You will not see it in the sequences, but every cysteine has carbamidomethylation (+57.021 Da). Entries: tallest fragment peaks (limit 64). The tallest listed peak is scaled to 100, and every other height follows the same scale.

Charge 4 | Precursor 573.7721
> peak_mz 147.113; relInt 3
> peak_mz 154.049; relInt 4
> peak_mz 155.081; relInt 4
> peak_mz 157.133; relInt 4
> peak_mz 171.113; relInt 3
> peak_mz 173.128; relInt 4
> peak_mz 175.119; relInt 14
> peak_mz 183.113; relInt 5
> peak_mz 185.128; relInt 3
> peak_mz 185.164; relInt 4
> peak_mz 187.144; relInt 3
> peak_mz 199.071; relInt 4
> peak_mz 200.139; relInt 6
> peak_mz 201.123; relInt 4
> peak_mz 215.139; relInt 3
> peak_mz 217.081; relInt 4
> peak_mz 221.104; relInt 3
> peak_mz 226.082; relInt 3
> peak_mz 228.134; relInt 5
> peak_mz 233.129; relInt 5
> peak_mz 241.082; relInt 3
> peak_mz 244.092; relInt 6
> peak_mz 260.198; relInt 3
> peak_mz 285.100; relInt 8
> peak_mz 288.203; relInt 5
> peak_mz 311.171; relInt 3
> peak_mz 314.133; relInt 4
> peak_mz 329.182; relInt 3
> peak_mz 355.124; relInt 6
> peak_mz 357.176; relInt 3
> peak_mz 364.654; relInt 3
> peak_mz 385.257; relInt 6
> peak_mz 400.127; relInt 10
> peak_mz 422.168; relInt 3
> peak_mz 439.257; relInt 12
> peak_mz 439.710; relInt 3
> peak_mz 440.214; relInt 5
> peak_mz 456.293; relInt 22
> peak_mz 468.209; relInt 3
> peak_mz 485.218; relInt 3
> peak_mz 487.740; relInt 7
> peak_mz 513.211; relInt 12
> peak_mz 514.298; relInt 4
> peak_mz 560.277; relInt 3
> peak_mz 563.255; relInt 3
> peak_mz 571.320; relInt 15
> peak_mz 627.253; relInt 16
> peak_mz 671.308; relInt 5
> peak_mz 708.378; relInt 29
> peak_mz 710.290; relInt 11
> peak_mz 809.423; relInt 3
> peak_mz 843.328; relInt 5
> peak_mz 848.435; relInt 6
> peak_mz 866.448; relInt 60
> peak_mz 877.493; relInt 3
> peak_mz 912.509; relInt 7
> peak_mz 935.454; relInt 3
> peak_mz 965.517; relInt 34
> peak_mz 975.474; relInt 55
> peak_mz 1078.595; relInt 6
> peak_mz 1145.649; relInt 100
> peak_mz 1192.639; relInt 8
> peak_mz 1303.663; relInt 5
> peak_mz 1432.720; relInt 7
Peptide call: M(ox)HDLNTDQENLVGTHDAPIR
ID confidence: 0.99
Precursor mass error: -0.3 ppm | Backbone bonds with an ion: 17 of 19 | Protein: Mitotic checkpoint protein BUB3 (BUB3, O43684) | Species: Homo sapiens | Residues the ladder does not order: M1-H2, Q8-E9
Assigned peaks:
175.119: y1
288.203: y2
385.257: y3
456.293: y4
571.320: y5
708.378: y6
809.423: y7
866.448: y8
965.517: y9
1078.595: y10
1192.639: y11
285.100: b2
400.127: b3
513.211: b4
627.253: b5
314.133: b5²⁺
364.654: b6²⁺
843.328: b7
422.168: b7²⁺
848.435: y8-H2O
1303.663: y12-H2O
1432.720: y13-NH3
221.104: b2-CH4SO
563.255: b5-CH4SO
710.290: b6-H2O
485.218: a4
199.071: internal-TD-H2O
200.139: internal-LN-CO
217.081: internal-TD
228.134: internal-LN
244.092: internal-DQ
311.171: internal-LNT-H2O
329.182: internal-LNT
357.176: internal-ENL

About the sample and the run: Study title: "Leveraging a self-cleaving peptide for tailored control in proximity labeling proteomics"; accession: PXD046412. The biological material was derived from Homo sapiens. The sample: material: cells; extract: streptavidin pull-down of biotinylated proteins. For digestion, trypsin was used. Measurements were performed with Q Exactive HF as the instrument. Multiply charged fragments may be listed at their singly charged m/z, since the data were charge-deconvoluted.